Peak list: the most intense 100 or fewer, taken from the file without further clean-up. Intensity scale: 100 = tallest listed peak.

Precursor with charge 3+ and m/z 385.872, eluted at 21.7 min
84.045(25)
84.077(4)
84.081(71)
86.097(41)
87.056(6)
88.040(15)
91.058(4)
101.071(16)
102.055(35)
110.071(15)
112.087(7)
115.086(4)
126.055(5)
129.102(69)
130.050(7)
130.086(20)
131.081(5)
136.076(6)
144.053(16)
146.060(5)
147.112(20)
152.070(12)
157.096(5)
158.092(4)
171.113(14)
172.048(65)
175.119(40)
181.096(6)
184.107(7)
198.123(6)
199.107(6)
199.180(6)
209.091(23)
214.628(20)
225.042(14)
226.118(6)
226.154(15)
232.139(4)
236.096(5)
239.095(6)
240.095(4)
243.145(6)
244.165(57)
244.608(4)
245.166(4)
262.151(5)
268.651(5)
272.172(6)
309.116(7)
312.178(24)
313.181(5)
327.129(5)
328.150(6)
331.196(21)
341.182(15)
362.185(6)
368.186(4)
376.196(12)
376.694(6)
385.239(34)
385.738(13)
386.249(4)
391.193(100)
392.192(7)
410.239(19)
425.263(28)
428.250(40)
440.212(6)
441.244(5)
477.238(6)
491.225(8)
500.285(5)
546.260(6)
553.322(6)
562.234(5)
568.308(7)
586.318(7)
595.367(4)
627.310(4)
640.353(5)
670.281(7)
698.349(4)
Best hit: NKPTEGTPSPK
Match confidence: very high, 99%
Runners-up: none
Chemical formula: C49H82N14O18; Calculated monoisotopic mass: 1154.5932 Da; Matched intensity: 39%; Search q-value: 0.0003; From protein: DNA ligase 1 (CDC9, P04819); Organism: Saccharomyces cerevisiae; Precursor neutral mass: 1154.594 Da; Residues the ladder does not order: N1-K2, P3-T4
Interpreted peaks: y1 at 147.112 | y2 at 244.165 | y3 at 331.196 | y4 at 428.250 | y4++ at 214.628 | y6 at 586.318 | b2 at 243.145 | b4 at 441.244 | b6 at 627.310 | y1-H2O at 129.102 | y1-NH3 at 130.086 | y2-H2O at 226.154 | y3-H2O++ at 157.096 | y4-H2O at 410.239 | y6-H2O at 568.308 | b2-NH3 at 226.118 | a1 at 87.056 | internal PTE at 328.150 | Imm-E-H2O at 84.045 | Imm-K-NH3 at 84.081 | Imm-E at 102.055 | y2 M+1 at 245.166

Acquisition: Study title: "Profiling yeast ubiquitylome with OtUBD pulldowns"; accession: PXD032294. The sample was sourced from Saccharomyces cerevisiae. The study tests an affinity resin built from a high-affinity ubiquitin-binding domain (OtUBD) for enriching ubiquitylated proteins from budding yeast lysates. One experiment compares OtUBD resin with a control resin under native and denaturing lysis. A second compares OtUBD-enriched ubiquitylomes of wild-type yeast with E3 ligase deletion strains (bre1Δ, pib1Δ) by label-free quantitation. Sample details: material: whole cell lysate, affinity pulldown eluate; medium: YPD; time: mid-exponential phase. The digesting enzyme was trypsin. Mass spectrometer: Q Exactive.